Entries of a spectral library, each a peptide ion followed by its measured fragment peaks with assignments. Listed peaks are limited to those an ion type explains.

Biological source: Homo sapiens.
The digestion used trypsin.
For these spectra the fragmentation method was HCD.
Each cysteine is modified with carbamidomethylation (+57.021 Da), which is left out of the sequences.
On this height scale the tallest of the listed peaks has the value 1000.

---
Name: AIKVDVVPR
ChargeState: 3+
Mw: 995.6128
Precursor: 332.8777
peaks:
  136.589: 25  # y(2)++
  157.134: 157  # a(2)
  158.093: 39  # y(1)-NH3
  175.119: 347  # y(1)
  185.128: 30  # b(2)
  215.102: 20  # VD internal
  242.186: 31  # IK internal
  254.161: 50  # y(2)-H2O
  255.145: 116  # y(2)-NH3
  264.162: 19  # b(5)++
  272.171: 1000  # y(2)
  314.170: 22  # VDV internal
  343.197: 78  # KVD internal
  371.239: 178  # y(3)
  394.281: 36  # b(4)-H2O
  398.239: 44  # y(7)-NH3++
  406.753: 118  # y(7)++
  412.291: 69  # b(4)
  442.266: 161  # KVDV internal
  456.282: 21  # IKVD internal
  463.293: 21  # y(8)++
  470.309: 129  # y(4)
  527.318: 224  # b(5)
  585.335: 179  # y(5)
  598.391: 43  # a(6)
  626.386: 230  # b(6)
  684.403: 200  # y(6)
Assignment confidence: firm, 99%

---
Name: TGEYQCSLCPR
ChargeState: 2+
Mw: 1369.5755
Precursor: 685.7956
peaks:
  101.071: 64  # imm Q
  102.055: 151  # imm E
  131.081: 92  # a(2)
  136.076: 278  # imm Y
  159.076: 458  # b(2)
  175.119: 150  # y(1)
  187.071: 139  # GE internal
  255.145: 76  # y(2)-NH3
  260.124: 59  # a(3)
  270.108: 99  # b(3)-H2O
  272.171: 515  # y(2)
  288.119: 606  # b(3)
  292.128: 221  # YQ internal
  350.134: 71  # GEY internal
  423.188: 65  # a(4)
  432.202: 455  # y(3)
  451.184: 96  # b(4)
  451.702: 125  # y(7)-H2O++
  542.240: 77  # y(8)++
  545.287: 176  # y(4)
  632.318: 470  # y(5)
  792.349: 1000  # y(6)
  903.381: 122  # y(7)-NH3
  920.408: 403  # y(7)
  1083.470: 215  # y(8)
Assignment confidence: firm, 99%

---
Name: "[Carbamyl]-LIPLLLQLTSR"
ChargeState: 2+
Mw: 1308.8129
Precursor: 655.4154
peaks:
  129.102: 366  # a(1)
  157.097: 418  # b(1)
  175.119: 104  # y(1)
  270.181: 75  # b(2)
  324.227: 209  # IPL internal
  363.199: 70  # y(3)
  476.284: 104  # y(4)
  520.827: 398  # y(9)++
  604.341: 245  # y(5)
  717.422: 415  # y(6)
  830.509: 479  # y(7)
  943.587: 169  # y(8)
  1040.644: 1000  # y(9)
Assignment confidence: firm, 99%

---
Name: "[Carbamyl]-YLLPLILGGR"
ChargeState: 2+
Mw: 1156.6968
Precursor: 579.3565
peaks:
  136.076: 91  # imm Y
  175.119: 29  # y(1)
  179.081: 206  # a(1)
  183.149: 50  # LP-CO internal
  207.076: 572  # b(1)
  211.144: 69  # LP internal
  289.161: 47  # y(3)
  292.165: 32  # a(2)
  320.160: 442  # b(2)
  324.228: 46  # LLP internal
  363.237: 76  # y(7)++
  402.246: 58  # y(4)
  433.245: 27  # b(3)
  515.331: 71  # y(5)
  628.414: 43  # y(6)
  725.465: 1000  # y(7)
  838.549: 116  # y(8)
  951.637: 54  # y(9)
Assignment confidence: firm, 99%

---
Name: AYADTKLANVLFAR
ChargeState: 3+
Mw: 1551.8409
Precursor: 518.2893
peaks:
  120.082: 46  # imm F
  136.076: 936  # imm Y
  175.120: 107  # y(1)
  187.072: 35  # AD internal
  207.114: 1000  # a(2)
  212.140: 52  # TK-H2O internal
  230.151: 143  # TK internal
  235.109: 279  # b(2)
  246.157: 61  # y(2)
  288.120: 28  # ADT internal
  343.235: 32  # TKL internal
  376.201: 30  # y(3)-NH3
  393.226: 266  # y(3)
  440.255: 28  # y(12)+++
  458.259: 26  # DTKL internal
  506.311: 337  # y(4)
  516.325: 122  # y(9)++
  566.848: 231  # y(10)++
  605.381: 114  # y(5)
  624.363: 93  # y(11)++
  650.875: 37  # y(12)-H2O++
  659.880: 383  # y(12)++
  719.423: 222  # y(6)
  741.408: 48  # y(13)++
  763.406: 26  # b(7)
  790.460: 596  # y(7)
  903.545: 594  # y(8)
  948.482: 60  # b(9)
  1031.643: 65  # y(9)
Assignment confidence: firm, 99%